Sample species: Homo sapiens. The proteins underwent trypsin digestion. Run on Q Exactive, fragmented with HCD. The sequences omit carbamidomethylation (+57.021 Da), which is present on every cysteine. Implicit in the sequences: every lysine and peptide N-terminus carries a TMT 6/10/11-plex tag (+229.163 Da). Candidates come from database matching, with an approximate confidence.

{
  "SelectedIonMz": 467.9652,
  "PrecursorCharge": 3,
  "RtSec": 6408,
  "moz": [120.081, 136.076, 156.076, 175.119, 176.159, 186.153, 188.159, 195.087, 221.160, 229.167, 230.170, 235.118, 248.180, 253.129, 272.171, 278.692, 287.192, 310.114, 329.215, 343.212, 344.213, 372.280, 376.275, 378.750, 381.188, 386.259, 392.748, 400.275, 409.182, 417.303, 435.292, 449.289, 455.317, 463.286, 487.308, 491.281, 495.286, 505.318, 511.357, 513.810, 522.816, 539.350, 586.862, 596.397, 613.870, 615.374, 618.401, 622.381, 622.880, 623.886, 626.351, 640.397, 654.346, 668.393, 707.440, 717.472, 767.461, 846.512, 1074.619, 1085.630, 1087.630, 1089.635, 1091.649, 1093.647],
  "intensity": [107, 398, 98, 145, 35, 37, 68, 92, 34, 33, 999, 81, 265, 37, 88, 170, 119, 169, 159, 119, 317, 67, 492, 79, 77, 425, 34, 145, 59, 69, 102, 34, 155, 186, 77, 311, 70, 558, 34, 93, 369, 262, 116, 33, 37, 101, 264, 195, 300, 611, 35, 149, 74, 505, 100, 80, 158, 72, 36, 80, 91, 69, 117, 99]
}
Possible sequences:
* GLREVIEK 99%
Modifications: only the fixed ones; Chemical formula: C57[13C]8H114N14[15N]2O17; Matched intensity: 40%; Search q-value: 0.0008; Protein: Phospholipid transfer protein (PLTP, P55058); Location: 467-474; Species: Homo sapiens
Marked peaks: tag ion 230.170, y2 505.318, b4-NH3 668.393, y1 376.275, y3 618.401, b3-NH3 539.350, b3++ 278.692, b5-NH3 767.461, b2 400.275, b4++ 343.212, b1 287.192, b7++ 513.810, y4 717.472, y2-H2O 487.308, y5 846.512, a2 372.280, b5++ 392.748, b6++ 449.289